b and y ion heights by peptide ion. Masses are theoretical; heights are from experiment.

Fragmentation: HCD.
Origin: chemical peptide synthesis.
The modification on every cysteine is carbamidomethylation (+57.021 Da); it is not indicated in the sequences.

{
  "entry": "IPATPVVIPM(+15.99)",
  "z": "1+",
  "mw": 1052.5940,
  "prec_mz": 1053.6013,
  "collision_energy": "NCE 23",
  "ms2": [[263.106, 0.050, "y2"], [376.190, 0.030, "y3"], [383.229, 0.020, "b4"], [579.350, 0.070, "b6"], [671.380, 0.070, "y6"], [678.419, 0.240, "b7"], [772.427, 0.010, "y7"], [791.503, 1.000, "b8"], [888.555, 0.010, "b9"]]
}

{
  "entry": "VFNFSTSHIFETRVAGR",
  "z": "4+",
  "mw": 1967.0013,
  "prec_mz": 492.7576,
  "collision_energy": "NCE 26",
  "ms2": [[247.144, 0.200, "b2"], [330.201, 0.190, "y6^2"], [361.187, 0.050, "b3"], [395.888, 0.030, "y10^3"], [424.898, 0.030, "y11^3"], [458.581, 0.050, "y12^3"], [468.257, 0.100, "y8^2"], [487.592, 0.260, "y13^3"], [524.799, 0.080, "y9^2"], [536.615, 0.380, "y14^3"], [574.629, 1.000, "y15^3"], [593.328, 0.110, "y10^2"], [623.652, 0.640, "y16^3"], [636.844, 0.190, "y11^2"], [687.368, 0.300, "y12^2"], [730.884, 0.780, "y13^2"], [804.418, 0.250, "y14^2"], [861.440, 0.050, "y15^2"]]
}

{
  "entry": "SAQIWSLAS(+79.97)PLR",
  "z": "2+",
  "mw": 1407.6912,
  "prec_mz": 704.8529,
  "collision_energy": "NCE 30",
  "ms2": [[159.076, 0.190, "b2"], [175.119, 0.140, "y1"], [287.135, 0.870, "b3"], [385.256, 0.320, "y3"], [400.219, 0.350, "b4"], [552.254, 0.110, "y4"], [586.298, 0.150, "b5"], [623.291, 0.180, "y5"], [673.330, 0.060, "b6"], [736.375, 0.170, "y6"], [786.414, 0.050, "b7"], [823.407, 0.630, "y7"], [1009.487, 1.000, "y8"], [1122.571, 0.330, "y9"]]
}

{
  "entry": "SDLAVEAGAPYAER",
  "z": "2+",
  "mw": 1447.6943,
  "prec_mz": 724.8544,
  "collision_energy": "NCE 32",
  "ms2": [[175.119, 0.160, "y1"], [203.066, 0.090, "b2"], [304.162, 0.010, "y2"], [316.150, 0.610, "b3"], [375.199, 0.030, "y3"], [387.187, 0.400, "b4"], [486.256, 0.080, "b5"], [615.298, 0.020, "b6"], [635.315, 0.440, "y5"], [706.352, 0.150, "y6"], [763.373, 0.700, "y7"], [834.410, 0.650, "y8"], [963.453, 1.000, "y9"], [1062.521, 0.470, "y10"], [1133.559, 0.130, "y11"]]
}

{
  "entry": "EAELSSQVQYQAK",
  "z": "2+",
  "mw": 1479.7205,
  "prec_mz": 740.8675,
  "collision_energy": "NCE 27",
  "ms2": [[147.113, 0.060, "y1"], [201.087, 0.170, "b2"], [218.150, 0.130, "y2"], [330.130, 0.450, "b3"], [346.208, 0.130, "y3"], [443.214, 0.080, "b4"], [476.248, 0.010, "y8^2"], [509.272, 0.260, "y4"], [519.764, 0.010, "y9^2"], [530.246, 0.070, "b5"], [576.306, 0.030, "y10^2"], [637.330, 0.280, "y5"], [640.828, 0.020, "y11^2"], [736.399, 0.320, "y6"], [745.336, 0.030, "b7"], [844.405, 0.050, "b8"], [864.457, 0.200, "y7"], [951.489, 0.590, "y8"], [972.463, 0.030, "b9"], [1038.521, 1.000, "y9"], [1135.527, 0.020, "b10"], [1151.605, 0.300, "y10"], [1263.585, 0.010, "b11"], [1280.648, 0.080, "y11"]]
}

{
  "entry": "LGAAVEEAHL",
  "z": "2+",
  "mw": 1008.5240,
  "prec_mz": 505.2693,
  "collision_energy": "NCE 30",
  "ms2": [[132.102, 1.000, "y1"], [171.113, 0.730, "b2"], [242.150, 0.570, "b3"], [269.161, 0.460, "y2"], [313.187, 0.270, "b4"], [340.198, 0.170, "y3"], [349.179, 0.100, "y6^2"], [384.698, 0.040, "y7^2"], [412.255, 0.050, "b5"], [420.217, 0.030, "y8^2"], [439.722, 0.040, "b9^2"], [469.241, 0.130, "y4"], [598.283, 0.550, "y5"], [697.352, 0.620, "y6"], [768.389, 0.430, "y7"], [839.426, 0.260, "y8"], [896.447, 0.640, "y9"]]
}

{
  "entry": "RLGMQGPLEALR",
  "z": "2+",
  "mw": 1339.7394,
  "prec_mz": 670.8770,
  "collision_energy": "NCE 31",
  "ms2": [[175.119, 1.000, "y1"], [359.240, 0.750, "y3"], [643.334, 0.500, "b6"], [982.514, 0.750, "b9"], [1053.551, 0.500, "b10"], [1166.635, 0.500, "b11"], [1184.646, 0.250, "y11"]]
}

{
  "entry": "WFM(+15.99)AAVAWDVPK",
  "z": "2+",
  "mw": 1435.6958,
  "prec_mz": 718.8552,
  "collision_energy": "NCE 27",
  "ms2": [[147.113, 0.080, "y1"], [244.166, 1.000, "y2"], [334.155, 0.290, "b2"], [343.234, 0.180, "y3"], [458.261, 0.160, "y4"], [481.190, 0.320, "b3"], [552.228, 0.060, "b4"], [552.281, 0.070, "y10^2"], [623.265, 0.160, "b5"], [625.816, 0.140, "y11^2"], [644.340, 0.200, "y5"], [715.377, 0.490, "y6"], [722.333, 0.150, "b6"], [793.370, 0.050, "b7"], [814.446, 0.430, "y7"], [885.483, 0.460, "y8"], [956.520, 0.650, "y9"], [979.449, 0.020, "b8"], [1094.476, 0.050, "b9"], [1103.555, 0.660, "y10"], [1193.545, 0.020, "b10"], [1250.624, 0.150, "y11"], [1290.598, 0.020, "b11"]]
}

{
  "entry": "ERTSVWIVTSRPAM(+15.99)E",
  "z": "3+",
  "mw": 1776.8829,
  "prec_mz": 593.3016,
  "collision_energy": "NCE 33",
  "ms2": [[148.060, 0.080, "y1"], [286.151, 0.020, "b2"], [295.096, 0.060, "y2"], [366.133, 0.010, "y3"], [380.193, 0.110, "b6^2"], [387.199, 0.010, "b3"], [404.187, 0.020, "y7^2"], [436.735, 0.050, "b7^2"], [453.721, 0.010, "y8^2"], [463.186, 0.110, "y4"], [474.231, 0.040, "b4"], [486.269, 0.020, "b8^2"], [536.793, 0.020, "b9^2"], [573.299, 0.440, "b5"], [619.287, 0.060, "y5"], [658.359, 0.160, "b11^2"], [706.319, 0.310, "y6"], [742.404, 0.040, "b13^2"], [759.378, 1.000, "b6"], [807.367, 0.750, "y7"], [815.922, 0.040, "b14^2"], [872.462, 0.520, "b7"], [906.435, 0.430, "y8"], [971.531, 0.060, "b8"], [1019.519, 0.050, "y9"]]
}

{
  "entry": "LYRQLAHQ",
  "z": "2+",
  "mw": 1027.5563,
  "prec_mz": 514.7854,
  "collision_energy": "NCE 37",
  "ms2": [[147.076, 0.340, "y1"], [277.155, 0.020, "b2"], [281.161, 0.010, "b4^2"], [284.135, 0.270, "y2"], [337.703, 0.010, "b5^2"], [355.172, 0.050, "y3"], [433.256, 0.140, "b3"], [441.751, 0.100, "b7^2"], [458.243, 0.020, "y7^2"], [468.257, 0.020, "y4"], [561.314, 0.150, "b4"], [596.315, 0.010, "y5"], [674.398, 0.250, "b5"], [745.436, 1.000, "b6"], [752.416, 0.050, "y6"], [882.494, 0.150, "b7"], [915.480, 0.040, "y7"]]
}

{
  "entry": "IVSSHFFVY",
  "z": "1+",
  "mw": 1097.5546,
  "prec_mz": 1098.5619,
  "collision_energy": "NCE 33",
  "ms2": [[213.160, 0.060, "b2"], [281.150, 0.050, "y2"], [300.192, 0.030, "b3"], [387.224, 0.020, "b4"], [524.283, 0.640, "b5"], [671.351, 1.000, "b6"], [712.345, 0.120, "y5"], [799.377, 0.030, "y6"], [818.420, 0.740, "b7"], [886.409, 0.050, "y7"], [917.488, 0.360, "b8"], [985.478, 0.010, "y8"]]
}

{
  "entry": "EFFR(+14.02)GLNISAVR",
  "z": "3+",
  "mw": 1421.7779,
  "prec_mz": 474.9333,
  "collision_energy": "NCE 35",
  "ms2": [[175.119, 0.310, "y1"], [274.187, 0.100, "y2"], [345.224, 0.370, "y3"], [432.257, 1.000, "y4"], [545.341, 0.210, "y5"], [573.841, 0.230, "y10^2"], [647.375, 0.040, "y11^2"], [659.383, 0.170, "y6"], [764.409, 0.040, "b6"], [829.489, 0.080, "y8"], [878.452, 0.200, "b7"]]
}